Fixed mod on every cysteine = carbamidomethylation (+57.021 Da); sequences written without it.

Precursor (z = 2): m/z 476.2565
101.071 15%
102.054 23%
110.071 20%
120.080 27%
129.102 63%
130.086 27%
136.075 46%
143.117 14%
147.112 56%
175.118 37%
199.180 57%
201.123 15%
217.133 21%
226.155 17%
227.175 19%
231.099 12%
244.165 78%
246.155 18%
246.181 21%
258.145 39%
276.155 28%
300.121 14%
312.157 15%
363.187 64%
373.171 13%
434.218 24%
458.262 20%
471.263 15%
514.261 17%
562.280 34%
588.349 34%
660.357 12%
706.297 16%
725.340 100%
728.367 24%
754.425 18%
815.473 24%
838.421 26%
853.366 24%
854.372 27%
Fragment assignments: {"y1": 175.118, "y3": 434.218, "y4": 562.280, "y5": 725.340, "y6": 838.421, "b2": 227.175, "a2": 199.180, "immonium Q": 101.071, "immonium Y": 136.075}
Likeliest peptide: LLYQVCR
Estimated confidence: 0.99
PTMs: only the fixed ones; Molecular formula: C42H70N12O11S; Monoisotopic mass: 950.5008 Da; Precursor error: -2.4 ppm; Bonds covered: 5 of 6; Protein match: Serine/threonine-protein kinase RIO1 (RIO1, Q12196); Position in protein: 233-239; Protein's organism: Saccharomyces cerevisiae; Stretches of unproven order: V5-C6

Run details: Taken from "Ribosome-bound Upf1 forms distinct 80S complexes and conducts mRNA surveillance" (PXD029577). Derived from Saccharomyces cerevisiae. Sample conditions: method: Orbitrap Fusion Lumos, C-terminal FLAG tag dataset. The digest was prepared with trypsin.